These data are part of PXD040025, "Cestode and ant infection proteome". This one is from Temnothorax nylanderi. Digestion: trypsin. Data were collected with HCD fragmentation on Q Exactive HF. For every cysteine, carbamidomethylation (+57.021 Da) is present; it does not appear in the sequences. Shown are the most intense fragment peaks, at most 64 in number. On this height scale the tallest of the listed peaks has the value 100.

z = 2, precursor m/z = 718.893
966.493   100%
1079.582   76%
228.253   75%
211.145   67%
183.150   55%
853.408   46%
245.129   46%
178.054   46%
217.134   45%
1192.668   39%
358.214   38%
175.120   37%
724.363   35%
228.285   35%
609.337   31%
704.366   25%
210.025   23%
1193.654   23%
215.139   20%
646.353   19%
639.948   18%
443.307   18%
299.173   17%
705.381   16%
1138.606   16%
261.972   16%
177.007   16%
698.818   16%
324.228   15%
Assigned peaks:
175.120 y(1)
609.337 y(5)
724.363 y(6)
853.408 y(7)
966.493 y(8)
1079.582 y(9)
1192.668 y(10)
245.129 b(2)
358.214 b(3)
217.134 a(2)
183.150 int PI-CO
211.145 int PI
324.228 int PII
Ranking:
1. FPIILEDTSFVR [almost certain]
Explained intensity: 61% | Backbone bonds with an ion: 7 of 11 | Observed mass: 1435.771 Da